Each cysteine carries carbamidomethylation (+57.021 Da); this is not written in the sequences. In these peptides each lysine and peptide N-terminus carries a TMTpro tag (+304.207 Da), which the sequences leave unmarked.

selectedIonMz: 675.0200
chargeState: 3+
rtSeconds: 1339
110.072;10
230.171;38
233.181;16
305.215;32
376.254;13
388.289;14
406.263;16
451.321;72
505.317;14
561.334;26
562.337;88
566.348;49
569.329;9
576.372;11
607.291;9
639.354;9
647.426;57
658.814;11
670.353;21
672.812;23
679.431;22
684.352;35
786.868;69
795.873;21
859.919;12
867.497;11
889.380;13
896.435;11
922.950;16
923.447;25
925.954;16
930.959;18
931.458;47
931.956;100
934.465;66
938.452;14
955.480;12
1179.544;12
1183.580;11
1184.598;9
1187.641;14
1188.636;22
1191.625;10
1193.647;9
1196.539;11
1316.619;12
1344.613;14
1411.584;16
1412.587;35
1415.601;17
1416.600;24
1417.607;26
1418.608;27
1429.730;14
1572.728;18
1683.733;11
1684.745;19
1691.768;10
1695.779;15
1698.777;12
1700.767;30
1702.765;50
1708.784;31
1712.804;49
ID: TYDRDNSGMIDK
Est. probability: 99%
Modifications: only the fixed ones; Chemical formula: C73[13C]14H141N19[15N]4O29S; Calculated monoisotopic mass: 2022.0337 Da; Mass error: +2.2 ppm; Matched intensity: 28%; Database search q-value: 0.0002; Protein: Programmed cell death protein 6 (PDCD6, O75340); Protein positions: 101-112; Observed mass: 2022.038 Da; Residues the ladder does not order: R4-D5, N6-S7
Assigned peaks:
305.215 tag ion
406.263 b1
451.321 y1
566.348 y2
569.329 b2
607.291 b8(2+)
670.353 y9(2+)
672.812 b9(2+)
679.431 y3
684.352 b3
786.868 b11(2+)
867.497 y5
938.452 b5-NH3
955.480 b5
1316.619 a9
1344.613 b9
1572.728 b11

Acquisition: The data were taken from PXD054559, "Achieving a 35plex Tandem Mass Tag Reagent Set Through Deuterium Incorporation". This sample is of Homo sapiens origin. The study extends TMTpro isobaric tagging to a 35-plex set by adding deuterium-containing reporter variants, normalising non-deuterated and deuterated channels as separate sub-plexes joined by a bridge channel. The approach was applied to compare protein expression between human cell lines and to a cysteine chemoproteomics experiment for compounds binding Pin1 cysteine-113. Sample conditions: material: cells. Enzymatic digestion was performed using trypsin. The technique used to fragment the peptides was HCD.